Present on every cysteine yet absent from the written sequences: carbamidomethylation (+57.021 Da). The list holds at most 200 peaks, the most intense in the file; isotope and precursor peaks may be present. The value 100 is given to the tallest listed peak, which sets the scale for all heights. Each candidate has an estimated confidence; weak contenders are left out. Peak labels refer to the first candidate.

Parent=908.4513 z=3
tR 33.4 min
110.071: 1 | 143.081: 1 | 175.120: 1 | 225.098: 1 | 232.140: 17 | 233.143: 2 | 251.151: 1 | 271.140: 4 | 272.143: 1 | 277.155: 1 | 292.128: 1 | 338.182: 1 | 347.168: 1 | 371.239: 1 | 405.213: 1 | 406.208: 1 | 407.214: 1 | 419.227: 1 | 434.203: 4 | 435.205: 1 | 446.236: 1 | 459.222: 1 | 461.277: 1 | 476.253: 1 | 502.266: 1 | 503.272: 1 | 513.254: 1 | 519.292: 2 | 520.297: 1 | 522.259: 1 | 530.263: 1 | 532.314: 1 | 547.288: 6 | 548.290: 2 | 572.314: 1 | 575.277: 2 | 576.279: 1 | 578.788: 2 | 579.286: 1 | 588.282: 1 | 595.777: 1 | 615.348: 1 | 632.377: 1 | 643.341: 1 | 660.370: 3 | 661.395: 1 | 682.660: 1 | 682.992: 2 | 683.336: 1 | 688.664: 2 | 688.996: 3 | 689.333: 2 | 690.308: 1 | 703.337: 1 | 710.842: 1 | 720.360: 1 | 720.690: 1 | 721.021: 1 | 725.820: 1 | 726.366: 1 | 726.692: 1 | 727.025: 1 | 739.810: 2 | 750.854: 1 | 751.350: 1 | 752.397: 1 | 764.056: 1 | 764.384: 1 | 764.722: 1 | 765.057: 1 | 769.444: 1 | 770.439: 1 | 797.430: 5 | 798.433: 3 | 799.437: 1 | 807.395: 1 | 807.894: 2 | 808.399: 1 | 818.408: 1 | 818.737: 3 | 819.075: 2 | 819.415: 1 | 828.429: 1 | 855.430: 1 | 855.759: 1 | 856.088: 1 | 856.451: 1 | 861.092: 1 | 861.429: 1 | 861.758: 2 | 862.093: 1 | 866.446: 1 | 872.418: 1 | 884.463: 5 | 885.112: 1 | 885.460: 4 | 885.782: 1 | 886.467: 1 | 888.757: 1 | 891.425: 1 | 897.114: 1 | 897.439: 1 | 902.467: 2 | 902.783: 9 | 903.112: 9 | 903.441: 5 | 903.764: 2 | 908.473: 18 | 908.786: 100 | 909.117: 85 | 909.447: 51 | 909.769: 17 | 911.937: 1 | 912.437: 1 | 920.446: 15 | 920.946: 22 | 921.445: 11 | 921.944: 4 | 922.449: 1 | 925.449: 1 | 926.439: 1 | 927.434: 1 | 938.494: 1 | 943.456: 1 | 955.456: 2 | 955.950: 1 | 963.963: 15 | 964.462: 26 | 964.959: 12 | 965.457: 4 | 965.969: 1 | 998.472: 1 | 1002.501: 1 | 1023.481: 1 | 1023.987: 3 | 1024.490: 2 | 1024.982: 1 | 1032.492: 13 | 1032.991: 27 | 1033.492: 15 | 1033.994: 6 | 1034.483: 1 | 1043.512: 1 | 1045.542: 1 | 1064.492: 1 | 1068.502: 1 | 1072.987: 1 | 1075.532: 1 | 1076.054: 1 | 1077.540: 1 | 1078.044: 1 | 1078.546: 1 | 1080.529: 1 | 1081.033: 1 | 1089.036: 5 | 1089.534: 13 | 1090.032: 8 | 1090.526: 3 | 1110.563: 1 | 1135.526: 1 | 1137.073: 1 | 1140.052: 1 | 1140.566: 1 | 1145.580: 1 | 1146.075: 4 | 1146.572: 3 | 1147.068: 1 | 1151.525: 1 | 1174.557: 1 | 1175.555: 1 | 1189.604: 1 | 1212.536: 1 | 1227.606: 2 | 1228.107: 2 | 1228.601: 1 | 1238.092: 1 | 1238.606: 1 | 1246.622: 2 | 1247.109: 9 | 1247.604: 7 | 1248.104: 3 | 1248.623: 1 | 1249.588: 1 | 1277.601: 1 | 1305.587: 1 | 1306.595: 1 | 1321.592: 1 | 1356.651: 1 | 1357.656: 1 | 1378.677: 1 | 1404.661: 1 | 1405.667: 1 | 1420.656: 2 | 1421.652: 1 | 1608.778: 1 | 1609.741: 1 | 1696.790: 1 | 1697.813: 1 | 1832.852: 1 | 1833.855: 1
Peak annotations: 110.071 immonium H; 143.081 b2; 175.120 y1; 225.098 int(HS); 232.140 y2; 233.143 y2 M+1; 251.151 int(LH); 271.140 b3; 272.143 b3 M+1; 277.155 int(YL); 292.128 int(QY); 338.182 int(LHS); 347.168 y3; 405.213 int(QYL); 406.208 a4; 407.214 a4 M+1; 434.203 b4; 435.205 b4 M+1; 446.236 y4; 476.253 int(AQYL); 519.292 a5; 520.297 a5 M+1; 530.263 b5-NH3; 547.288 b5; 548.290 b5 M+1; 575.277 y5; 576.279 y5 M+1; 578.788 y11++; 579.286 y11++ M+1; 632.377 a6; 643.341 b6-NH3; 660.370 b6; 690.308 y6; 750.854 y15++; 751.350 y15++ M+1; 797.430 b7; 798.433 b7 M+1; 799.437 b7 M+2; 807.395 y16++; 807.894 y16++ M+1; 808.399 y16++ M+2; 818.408 y23+++; 818.737 y23+++ M+1; 819.075 y23+++ M+2; 819.415 y23+++ M+3; 855.430 b17++; 861.092 y24+++; 861.429 y24+++ M+1; 861.758 y24+++ M+2; 862.093 y24+++ M+3; 866.446 b8-H2O; 884.463 b8; 885.460 b8 M+1; 886.467 b8 M+2; 902.783 precursor-NH3+++; 903.112 precursor-NH3+++ M+1; 903.441 precursor-NH3+++ M+2; 911.937 y18-NH3++; 912.437 y18-NH3++ M+1; 920.446 y18++; 920.946 y18++ M+1; 921.445 y18++ M+2; 921.944 y18++ M+3; 925.449 y8-H2O; 926.439 y8-NH3; 943.456 y8; 955.456 y19-NH3++; 955.950 y19-NH3++ M+1; 963.963 y19++; 964.462 y19++ M+1; 964.959 y19++ M+2; 965.457 y19++ M+3; 1023.481 y20-H2O++; 1023.987 y20-NH3++; 1024.490 y20-NH3++ M+1; 1032.492 y20++; 1032.991 y20++ M+1; 1033.492 y20++ M+2; 1033.994 y20++ M+3; 1068.502 y10-NH3; 1080.529 y21-NH3++; 1081.033 y21-NH3++ M+1; 1089.036 y21++; 1089.534 y21++ M+1; 1090.032 y21++ M+2; 1090.526 y21++ M+3; 1110.563 b10; 1137.073 y22-NH3++; 1145.580 y22++; 1238.092 b24-NH3++
Putative peptide: AAQYLLHSPELGASEAAAPRDEVDGR (0.99)
Calculated mass: 2722.3311 Da; Error: +0.4 ppm; Explained intensity: 47%; Backbone bonds with an ion: 18 of 25

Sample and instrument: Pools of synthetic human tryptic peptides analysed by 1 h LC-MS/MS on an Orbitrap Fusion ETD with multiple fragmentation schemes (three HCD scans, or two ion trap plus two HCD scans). The sample: run type: standard. The experiment used HCD for fragmentation. Origin: chemical peptide synthesis.